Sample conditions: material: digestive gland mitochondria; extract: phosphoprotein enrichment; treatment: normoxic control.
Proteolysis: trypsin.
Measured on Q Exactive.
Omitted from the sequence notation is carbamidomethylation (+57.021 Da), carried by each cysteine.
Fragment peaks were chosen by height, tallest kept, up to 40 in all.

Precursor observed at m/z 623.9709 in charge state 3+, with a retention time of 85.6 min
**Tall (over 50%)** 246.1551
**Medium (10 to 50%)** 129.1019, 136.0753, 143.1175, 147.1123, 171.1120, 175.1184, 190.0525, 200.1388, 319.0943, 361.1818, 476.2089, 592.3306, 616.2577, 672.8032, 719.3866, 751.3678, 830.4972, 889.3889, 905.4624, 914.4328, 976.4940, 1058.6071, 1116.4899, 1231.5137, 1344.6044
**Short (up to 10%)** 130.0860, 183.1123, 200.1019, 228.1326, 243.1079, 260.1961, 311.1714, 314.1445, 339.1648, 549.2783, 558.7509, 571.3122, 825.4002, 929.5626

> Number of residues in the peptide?
The peptide is 16 residues long.

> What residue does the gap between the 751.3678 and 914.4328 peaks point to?
Measured gap 163.0650 versus residue mass 163.0633: a match to tyrosine (Y).

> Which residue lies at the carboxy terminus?
The residue is arginine (R).

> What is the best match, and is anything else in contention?
VAQNILDSDYKFDN[+0.9840]AR, 99%

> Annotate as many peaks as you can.
136.0753 imm Y
143.1175 a2
171.1120 b2
175.1184 y1
200.1019 internal-AQ
200.1388 internal-NI-CO
228.1326 internal-NI
243.1079 internal-QN
246.1551 y2
314.1445 internal-AQN
361.1818 y3
476.2089 y4
558.7509 y9++
616.2577 y10++
672.8032 y11++
751.3678 y6
914.4328 y7
1116.4899 y9
1231.5137 y10
1344.6044 y11